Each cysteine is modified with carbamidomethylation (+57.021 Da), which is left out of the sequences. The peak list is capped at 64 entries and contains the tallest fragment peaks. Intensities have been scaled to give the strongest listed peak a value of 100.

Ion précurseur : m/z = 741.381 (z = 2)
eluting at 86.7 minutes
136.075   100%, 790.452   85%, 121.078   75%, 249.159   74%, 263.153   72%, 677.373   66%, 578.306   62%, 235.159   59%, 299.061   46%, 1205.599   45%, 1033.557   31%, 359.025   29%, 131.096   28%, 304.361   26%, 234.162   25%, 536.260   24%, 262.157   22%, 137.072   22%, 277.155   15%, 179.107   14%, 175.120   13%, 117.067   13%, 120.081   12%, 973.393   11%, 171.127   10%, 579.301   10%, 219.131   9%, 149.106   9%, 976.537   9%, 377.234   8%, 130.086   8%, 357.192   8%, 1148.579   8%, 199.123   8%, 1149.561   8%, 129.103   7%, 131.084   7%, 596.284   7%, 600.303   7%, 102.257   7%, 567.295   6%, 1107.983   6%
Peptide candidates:
- LYGDGWLVFQQR: 99%
Elemental formula: C70H100N18O18 | Calculated mass: 1480.7463 Da | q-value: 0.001 | Protein: AGAP007041-PA (1270061, Q7QIS4) | Location: 184-195 | Protein's organism: Anopheles gambiae | Observed mass: 1480.747 Da | Residues whose order the peaks leave open: L1-Y2, F9-Q11
Annotation: 175.12 -> y(1); 578.31 -> y(4); 677.37 -> y(5); 790.45 -> y(6); 976.54 -> y(7); 1033.56 -> y(8); 1148.58 -> y(9); 1205.60 -> y(10); 277.16 -> b(2); 249.16 -> a(2); 357.19 -> int. GWL; 120.08 -> imm F; 136.08 -> imm Y

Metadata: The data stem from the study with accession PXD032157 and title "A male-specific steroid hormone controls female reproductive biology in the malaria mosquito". Sample from Anopheles gambiae str. PEST. Experimental condition: material: female atrium (lower reproductive tract); treatment: mated to unlabelled male; time: 24 hours post-mating; extract: pellet (insoluble fraction). Digestion protease: trypsin. Fragmentation: HCD; instrument: Q Exactive HF.